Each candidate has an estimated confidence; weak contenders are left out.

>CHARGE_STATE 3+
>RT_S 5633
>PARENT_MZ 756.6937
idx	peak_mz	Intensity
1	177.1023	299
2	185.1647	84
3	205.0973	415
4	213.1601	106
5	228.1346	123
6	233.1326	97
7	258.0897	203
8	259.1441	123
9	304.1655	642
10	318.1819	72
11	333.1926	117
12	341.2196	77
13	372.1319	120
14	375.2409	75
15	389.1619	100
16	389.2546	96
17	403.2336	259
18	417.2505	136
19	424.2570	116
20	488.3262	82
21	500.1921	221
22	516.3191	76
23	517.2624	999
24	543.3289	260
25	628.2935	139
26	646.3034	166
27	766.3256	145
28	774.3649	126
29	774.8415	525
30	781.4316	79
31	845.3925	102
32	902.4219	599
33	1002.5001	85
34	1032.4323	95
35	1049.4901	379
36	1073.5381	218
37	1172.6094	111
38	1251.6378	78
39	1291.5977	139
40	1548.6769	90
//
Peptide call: GFVVLGFPC(+57.02)NQFGAQEPGSEK
Estimated probability: 99%
Formula: C102H150N26O31S
Calculated mass: 2267.0681 Da
Matched intensity: 78%
Neutral mass: 2267.059 Da
Ion assignments: 177.1023: a2 | 185.1647: VL-CO internal | 205.0973: b2 | 213.1601: VL internal | 258.0897: PC(+57.02) internal | 304.1655: b3 | 318.1819: LGF internal | 372.1319: PC(+57.02)N internal | 375.2409: a4 | 403.2336: b4 | 417.2505: VLGF internal | 488.3262: a5 | 500.1921: PC(+57.02)NQ internal | 516.3191: b5 | 517.2624: y5 | 628.2935: y6-H2O | 646.3034: y6 | 766.3256: y14-NH3 2+ | 774.3649: y7 | 774.8415: y14 2+ | 845.3925: y8 | 902.4219: y9 | 1049.4901: y10 | 1291.5977: y12 | 1548.6769: y14

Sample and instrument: Sample: Methylocystis hydrogenophila. Recorded for this sample: strain: SC2; material: cells. Protease: trypsin. Data were collected on Q Exactive.